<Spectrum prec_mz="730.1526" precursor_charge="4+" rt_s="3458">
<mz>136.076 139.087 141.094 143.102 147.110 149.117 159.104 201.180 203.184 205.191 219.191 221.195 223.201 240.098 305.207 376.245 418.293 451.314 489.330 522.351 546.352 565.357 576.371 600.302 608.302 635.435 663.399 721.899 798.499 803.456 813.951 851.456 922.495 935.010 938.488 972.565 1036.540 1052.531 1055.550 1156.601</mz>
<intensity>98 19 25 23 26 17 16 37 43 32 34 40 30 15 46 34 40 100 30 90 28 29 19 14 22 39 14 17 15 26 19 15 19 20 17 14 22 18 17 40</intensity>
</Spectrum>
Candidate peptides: {"(+304.21)-LQQEFEDK(+304.21)LEVEQQNK(+304.21)": 0.90, "(+304.21)-ALSSMGANYSSYLAK(+304.21)ADQK(+304.21)": 0.05}
The fragments do not clearly separate these candidates.
PTMs: an iTRAQ 8-plex tag on the N-terminus, an iTRAQ 8-plex tag on K8 and an iTRAQ 8-plex tag on K16 | Formula: C107[13C]21H209N32[15N]3O41 | Monoisotopic mass: 2916.5961 Da | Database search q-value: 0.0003 | Residues the ladder does not order: Q3-E4, F5-K8, L9-E10, V11-Q14
Fragment annotation under the best match: y_1 451.314, y_2 565.357, b_1 418.293, b_2 546.352, b_4 803.456, b_8^2 813.951, b_10^2 935.010

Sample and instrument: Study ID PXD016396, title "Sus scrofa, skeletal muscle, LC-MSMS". The material is from Sus scrofa domesticus. Sample details: run type: fraction series; strain: Duroc x Landrace x Large White crossbred; material: longissimus dorsi skeletal muscle; multiplexed diets: control (1.31% lysine), lysine deficiency (0.83% lysine), lysine rescue, pooled reference; fraction: 8. Proteolysis: trypsin. Fragmentation by HCD; spectra measured on Orbitrap Fusion.